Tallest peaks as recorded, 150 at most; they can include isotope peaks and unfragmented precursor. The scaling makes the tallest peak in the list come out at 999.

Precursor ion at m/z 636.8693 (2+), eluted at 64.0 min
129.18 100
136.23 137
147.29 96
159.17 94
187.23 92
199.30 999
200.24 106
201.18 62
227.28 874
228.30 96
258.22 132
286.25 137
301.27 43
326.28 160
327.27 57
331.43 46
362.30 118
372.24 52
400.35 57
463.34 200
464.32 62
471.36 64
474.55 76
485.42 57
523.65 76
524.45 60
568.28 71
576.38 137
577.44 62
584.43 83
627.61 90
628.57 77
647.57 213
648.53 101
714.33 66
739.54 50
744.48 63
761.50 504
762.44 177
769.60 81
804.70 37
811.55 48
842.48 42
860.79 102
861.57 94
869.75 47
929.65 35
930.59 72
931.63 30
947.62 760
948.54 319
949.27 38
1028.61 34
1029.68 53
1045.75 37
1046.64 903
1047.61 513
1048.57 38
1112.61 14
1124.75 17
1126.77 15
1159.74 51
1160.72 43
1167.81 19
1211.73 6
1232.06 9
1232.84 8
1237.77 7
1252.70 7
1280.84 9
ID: LIVWNALTSQK
Probability correct: 99%
Next best: -
Elemental formula: C59H97N15O16
Monoisotopic mass: 1271.7238 Da
Matched intensity: 76%
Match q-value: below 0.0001
Order taken from the database: S9-Q10
Assigned peaks:
m/z 129.18: y1-H2O
m/z 147.29: y1
m/z 159.17: immonium W
m/z 199.30: a2
m/z 227.28: b2
m/z 258.22: y2-NH3
m/z 326.28: b3
m/z 362.30: y3
m/z 372.24: y7-H2O^2
m/z 463.34: y4
m/z 464.32: y4 13C
m/z 474.55: y8^2
m/z 576.38: y5
m/z 577.44: y5 13C
m/z 647.57: y6
m/z 648.53: y6 13C
m/z 744.48: y7-NH3
m/z 761.50: y7
m/z 762.44: y7 13C
m/z 929.65: y8-H2O
m/z 930.59: y8-NH3
m/z 931.63: y8-NH3 13C
m/z 947.62: y8
m/z 948.54: y8 13C
m/z 1028.61: y9-H2O
m/z 1029.68: y9-NH3
m/z 1046.64: y9
m/z 1047.61: y9 13C
m/z 1126.77: b10
m/z 1159.74: y10
m/z 1160.72: y10 13C

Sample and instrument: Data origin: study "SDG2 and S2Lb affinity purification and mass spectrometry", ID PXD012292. Source organism: Arabidopsis thaliana. The protease used was trypsin. The instrument was Orbitrap Fusion. Fragment m/z values are accurate only to about 0.5.